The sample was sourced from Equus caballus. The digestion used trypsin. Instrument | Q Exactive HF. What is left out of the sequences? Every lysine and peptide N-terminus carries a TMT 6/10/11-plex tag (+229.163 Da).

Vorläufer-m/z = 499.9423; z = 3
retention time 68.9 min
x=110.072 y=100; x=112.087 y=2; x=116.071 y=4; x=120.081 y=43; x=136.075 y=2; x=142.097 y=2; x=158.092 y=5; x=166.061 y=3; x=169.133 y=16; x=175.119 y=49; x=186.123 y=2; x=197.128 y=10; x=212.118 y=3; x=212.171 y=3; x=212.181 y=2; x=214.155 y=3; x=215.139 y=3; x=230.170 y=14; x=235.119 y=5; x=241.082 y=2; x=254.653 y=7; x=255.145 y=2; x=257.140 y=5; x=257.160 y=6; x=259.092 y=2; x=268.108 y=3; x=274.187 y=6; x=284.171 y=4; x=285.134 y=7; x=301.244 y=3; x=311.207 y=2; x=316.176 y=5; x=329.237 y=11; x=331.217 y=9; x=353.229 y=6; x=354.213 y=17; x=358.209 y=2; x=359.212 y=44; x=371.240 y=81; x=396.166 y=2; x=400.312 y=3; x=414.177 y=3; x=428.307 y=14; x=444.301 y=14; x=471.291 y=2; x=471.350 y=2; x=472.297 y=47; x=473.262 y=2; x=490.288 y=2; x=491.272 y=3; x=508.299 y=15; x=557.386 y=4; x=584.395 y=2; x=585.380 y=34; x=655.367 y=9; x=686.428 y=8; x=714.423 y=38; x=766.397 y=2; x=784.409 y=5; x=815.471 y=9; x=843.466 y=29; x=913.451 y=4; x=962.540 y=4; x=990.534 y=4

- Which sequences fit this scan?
  EILEEFHPVR (99%)

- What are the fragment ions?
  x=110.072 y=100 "imm(H)"; x=112.087 y=2 "imm(R-NH3)"; x=116.071 y=4 "unknown"; x=120.081 y=43 "imm(F)"; x=136.075 y=2 "unknown"; x=142.097 y=2 "unknown"; x=158.092 y=5 "y(1)-NH3+"; x=166.061 y=3 "unknown"; x=169.133 y=16 "internal-PV-CO"; x=175.119 y=49 "y(1)+"; x=186.123 y=2 "y(3)++"; x=197.128 y=10 "internal-PV"; x=212.118 y=3 "unknown"; x=212.171 y=3 "unknown"; x=212.181 y=2 "unknown"; x=214.155 y=3 "unknown"; x=215.139 y=3 "unknown"; x=230.170 y=14 "whole tag"; x=235.119 y=5 "internal-HP"; x=241.082 y=2 "internal-EE-H2O"; x=254.653 y=7 "y(4)++"; x=255.145 y=2 "unknown"; x=257.140 y=5 "internal-FH-CO"; x=257.160 y=6 "y(2)-NH3+"; x=259.092 y=2 "internal-EE"; x=268.108 y=3 "unknown"; x=274.187 y=6 "y(2)+"; x=284.171 y=4 "unknown"; x=285.134 y=7 "internal-FH"; x=301.244 y=3 "unknown"; x=311.207 y=2 "unknown"; x=316.176 y=5 "unknown"; x=329.237 y=11 "unknown"; x=331.217 y=9 "a(1)+"; x=353.229 y=6 "y(3)-H2O+"; x=354.213 y=17 "y(3)-NH3+"; x=358.209 y=2 "unknown"; x=359.212 y=44 "b(1)+"; x=371.240 y=81 "y(3)+"; x=396.166 y=2 "internal-EFH-H2O"; x=400.312 y=3 "unknown"; x=414.177 y=3 "internal-EFH"; x=428.307 y=14 "unknown"; x=444.301 y=14 "a(2)+"; x=471.291 y=2 "unknown"; x=471.350 y=2 "unknown"; x=472.297 y=47 "b(2)+"; x=473.262 y=2 "unknown"; x=490.288 y=2 "y(4)-H2O+"; x=491.272 y=3 "y(4)-NH3+"; x=508.299 y=15 "y(4)+"; x=557.386 y=4 "a(3)+"; x=584.395 y=2 "unknown"; x=585.380 y=34 "b(3)+"; x=655.367 y=9 "y(5)+"; x=686.428 y=8 "a(4)+"; x=714.423 y=38 "b(4)+"; x=766.397 y=2 "y(6)-H2O+"; x=784.409 y=5 "y(6)+"; x=815.471 y=9 "a(5)+"; x=843.466 y=29 "b(5)+"; x=913.451 y=4 "y(7)+"; x=962.540 y=4 "a(6)+"; x=990.534 y=4 "b(6)+"

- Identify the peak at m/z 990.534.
  Ion: b(6)+. m/z: 990.534. Corresponds to the first 6 residues (EILEEF), charge 1+.

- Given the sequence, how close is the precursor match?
  The calculated m/z comes out at 499.9469, for an error of -9.3 ppm.